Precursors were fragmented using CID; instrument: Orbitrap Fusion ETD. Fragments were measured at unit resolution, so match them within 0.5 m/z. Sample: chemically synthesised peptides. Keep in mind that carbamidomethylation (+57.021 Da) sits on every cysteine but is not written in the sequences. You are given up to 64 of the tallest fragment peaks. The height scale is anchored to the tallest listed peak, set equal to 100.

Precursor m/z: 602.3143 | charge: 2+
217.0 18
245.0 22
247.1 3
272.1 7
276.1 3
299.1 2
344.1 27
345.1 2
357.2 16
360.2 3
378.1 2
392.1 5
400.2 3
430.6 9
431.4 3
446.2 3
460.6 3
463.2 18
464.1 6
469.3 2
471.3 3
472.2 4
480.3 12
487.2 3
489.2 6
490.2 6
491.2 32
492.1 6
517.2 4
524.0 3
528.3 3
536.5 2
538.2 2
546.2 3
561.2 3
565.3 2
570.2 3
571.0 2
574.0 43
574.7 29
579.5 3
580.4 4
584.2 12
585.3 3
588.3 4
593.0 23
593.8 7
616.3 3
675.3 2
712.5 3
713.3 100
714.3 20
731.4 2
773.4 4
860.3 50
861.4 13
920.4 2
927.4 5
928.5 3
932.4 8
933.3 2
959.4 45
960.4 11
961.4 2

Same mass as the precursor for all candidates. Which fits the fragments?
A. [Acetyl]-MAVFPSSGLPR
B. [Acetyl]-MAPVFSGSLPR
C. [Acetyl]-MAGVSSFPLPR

A ([Acetyl]-MAVFPSSGLPR).

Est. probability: 99%
Assignments:
- y2, 272.1
- y6, 616.3
- y7, 713.3
- y7++, 357.2
- y8, 860.3
- y8++, 430.6
- y9, 959.4
- y9++, 480.3
- b2, 245.0
- b3, 344.1
- b4, 491.2
- b5, 588.3
- b6, 675.3
- b9, 932.4
- b5-H2O, 570.2
- a2, 217.0
- a4, 463.2
- parent-H2O++, 593.0
- b4 13C, 492.1
- y7 13C, 714.3
- y8 13C, 861.4
- b9 13C, 933.3
- y9 13C, 960.4